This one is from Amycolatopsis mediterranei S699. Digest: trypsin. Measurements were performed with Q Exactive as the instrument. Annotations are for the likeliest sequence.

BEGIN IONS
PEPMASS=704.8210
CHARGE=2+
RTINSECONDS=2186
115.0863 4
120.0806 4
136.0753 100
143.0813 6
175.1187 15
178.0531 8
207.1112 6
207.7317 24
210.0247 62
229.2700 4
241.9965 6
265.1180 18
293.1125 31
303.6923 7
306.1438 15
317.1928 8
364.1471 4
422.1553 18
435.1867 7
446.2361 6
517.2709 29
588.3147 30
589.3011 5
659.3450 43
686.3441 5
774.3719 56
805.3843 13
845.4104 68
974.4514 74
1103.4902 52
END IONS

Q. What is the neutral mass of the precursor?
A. 1407.627 Da, obtained as 2 × (m/z − 1.00728).

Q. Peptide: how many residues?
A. 14 residues in total.

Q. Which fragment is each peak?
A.
175.1187,y1 +R
317.1928,y3 +AA
446.2361,y4 +E
517.2709,y5 +A
588.3147,y6 +A
659.3450,y7 +A
774.3719,y8 +D
845.4104,y9 +A
974.4514,y10 +E
1103.4902,y11 +E
143.0813,b2 +AA
306.1438,b3 +Y
435.1867,b4 +E
115.0863,a2
265.1180,internal-YE-CO
293.1125,internal-YE
364.1471,internal-AYE
422.1553,internal-YEE
136.0753,immonium Y

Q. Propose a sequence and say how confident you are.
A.
1. AAYEEADAAAEAAR: 99%

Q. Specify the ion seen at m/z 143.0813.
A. m/z 143.0813 is labelled b2, which refers to the first 2 residues (AA), charge 1+.

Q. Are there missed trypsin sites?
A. No missed cleavages.

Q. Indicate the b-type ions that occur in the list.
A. b2, b3 and b4.